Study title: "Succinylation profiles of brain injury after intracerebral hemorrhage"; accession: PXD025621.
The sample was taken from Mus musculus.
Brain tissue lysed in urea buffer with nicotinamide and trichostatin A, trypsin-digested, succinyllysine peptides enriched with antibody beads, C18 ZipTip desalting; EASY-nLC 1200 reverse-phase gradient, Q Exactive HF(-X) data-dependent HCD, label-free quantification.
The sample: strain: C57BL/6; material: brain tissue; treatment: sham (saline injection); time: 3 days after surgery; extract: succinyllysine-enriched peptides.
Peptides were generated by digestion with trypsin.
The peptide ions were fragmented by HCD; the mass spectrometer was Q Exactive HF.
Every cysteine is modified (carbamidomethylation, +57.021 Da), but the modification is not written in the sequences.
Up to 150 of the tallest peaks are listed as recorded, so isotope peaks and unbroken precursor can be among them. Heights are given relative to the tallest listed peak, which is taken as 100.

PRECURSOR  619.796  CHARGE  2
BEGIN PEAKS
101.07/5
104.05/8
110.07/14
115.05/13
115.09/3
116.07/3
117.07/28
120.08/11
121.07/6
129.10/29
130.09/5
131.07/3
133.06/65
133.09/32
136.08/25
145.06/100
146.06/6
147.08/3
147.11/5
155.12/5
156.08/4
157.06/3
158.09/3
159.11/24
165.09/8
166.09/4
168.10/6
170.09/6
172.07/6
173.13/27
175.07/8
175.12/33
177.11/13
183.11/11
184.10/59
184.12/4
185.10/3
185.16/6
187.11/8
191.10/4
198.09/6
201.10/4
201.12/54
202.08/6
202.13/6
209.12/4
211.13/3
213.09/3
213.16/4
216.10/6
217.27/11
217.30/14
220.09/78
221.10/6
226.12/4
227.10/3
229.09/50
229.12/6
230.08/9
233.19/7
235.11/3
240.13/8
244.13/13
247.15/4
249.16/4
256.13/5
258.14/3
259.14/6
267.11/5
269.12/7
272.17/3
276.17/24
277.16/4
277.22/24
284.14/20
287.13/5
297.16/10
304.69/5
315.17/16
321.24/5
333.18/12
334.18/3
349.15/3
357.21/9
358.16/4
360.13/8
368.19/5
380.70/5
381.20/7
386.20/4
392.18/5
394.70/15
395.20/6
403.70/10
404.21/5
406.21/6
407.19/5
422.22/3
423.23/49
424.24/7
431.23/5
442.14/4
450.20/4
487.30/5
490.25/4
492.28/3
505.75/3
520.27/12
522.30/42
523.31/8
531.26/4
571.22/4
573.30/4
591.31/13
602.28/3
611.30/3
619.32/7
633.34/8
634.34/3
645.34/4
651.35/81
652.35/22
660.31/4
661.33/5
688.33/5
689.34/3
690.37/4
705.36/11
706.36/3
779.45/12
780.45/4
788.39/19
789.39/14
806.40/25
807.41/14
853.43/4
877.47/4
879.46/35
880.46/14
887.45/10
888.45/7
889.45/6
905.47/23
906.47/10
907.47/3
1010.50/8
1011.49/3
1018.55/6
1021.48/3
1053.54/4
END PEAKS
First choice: GGNMK(succ)EVFTR
Probability correct: 99%
Modified residues: succinylation on K5; Monoisotopic mass: 1237.5761 Da; Share of listed intensity explained: 26%; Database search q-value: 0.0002; Organism: Mus musculus; Neutral mass: 1237.577 Da
Interpreted peaks:
immonium M	104.05
b2	115.05
immonium F	120.08
y1-NH3	158.09
y1	175.12
a3	201.10
b3	229.09
y2-NH3	259.14
y2	276.17
b4	360.13
y3-NH3	406.21
y3	423.23
y3+i	424.24
y7^2	505.75
y4	522.30
y4+i	523.31
b5-NH3	571.22
y5-H2O	633.34
y5-H2O+i	634.34
y5	651.35
y5+i	652.35
y6	879.46
y6+i	880.46
y7	1010.50